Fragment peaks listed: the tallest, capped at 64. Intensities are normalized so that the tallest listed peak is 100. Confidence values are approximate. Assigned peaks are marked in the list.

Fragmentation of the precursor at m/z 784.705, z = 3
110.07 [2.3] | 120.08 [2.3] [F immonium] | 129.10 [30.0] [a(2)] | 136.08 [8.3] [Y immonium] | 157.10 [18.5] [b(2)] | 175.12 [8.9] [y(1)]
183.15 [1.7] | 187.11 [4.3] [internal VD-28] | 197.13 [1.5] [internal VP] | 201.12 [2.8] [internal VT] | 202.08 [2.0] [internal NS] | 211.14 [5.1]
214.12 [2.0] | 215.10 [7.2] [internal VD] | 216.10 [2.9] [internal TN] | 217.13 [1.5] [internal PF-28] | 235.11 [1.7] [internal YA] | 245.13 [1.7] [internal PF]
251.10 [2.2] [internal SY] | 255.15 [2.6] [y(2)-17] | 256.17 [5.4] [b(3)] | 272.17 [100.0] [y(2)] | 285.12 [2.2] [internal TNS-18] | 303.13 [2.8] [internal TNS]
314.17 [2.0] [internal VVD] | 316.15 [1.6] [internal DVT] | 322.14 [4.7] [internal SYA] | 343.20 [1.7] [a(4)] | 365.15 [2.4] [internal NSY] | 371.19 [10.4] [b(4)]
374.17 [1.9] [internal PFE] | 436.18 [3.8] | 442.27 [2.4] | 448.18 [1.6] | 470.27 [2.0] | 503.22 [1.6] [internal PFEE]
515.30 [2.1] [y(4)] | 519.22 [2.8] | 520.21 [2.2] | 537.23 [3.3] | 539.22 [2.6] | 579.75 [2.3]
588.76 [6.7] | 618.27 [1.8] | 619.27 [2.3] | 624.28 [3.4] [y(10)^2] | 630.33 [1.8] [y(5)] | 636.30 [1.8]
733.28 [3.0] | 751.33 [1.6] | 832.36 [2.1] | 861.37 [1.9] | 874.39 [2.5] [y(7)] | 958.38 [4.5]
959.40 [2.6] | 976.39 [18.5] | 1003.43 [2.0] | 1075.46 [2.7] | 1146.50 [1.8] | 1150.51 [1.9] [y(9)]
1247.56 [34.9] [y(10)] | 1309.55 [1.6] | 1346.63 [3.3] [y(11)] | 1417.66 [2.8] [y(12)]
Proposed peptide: GVVDVTNSYAVPFEEDDKDPR [0.99]
PTMs: none
Elemental formula: C102H154N26O38
Theoretical neutral mass: 2351.0917 Da
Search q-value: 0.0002

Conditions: Biological source: Triticum aestivum. Sample details: material: protoplasts; genotype: transient expression of TaSGT1-GFP; treatment: bait TaSGT1-GFP; time: 16 h after transfection; extract: immunoprecipitation eluate. The proteins had been digested by trypsin. Method used for fragmentation: HCD.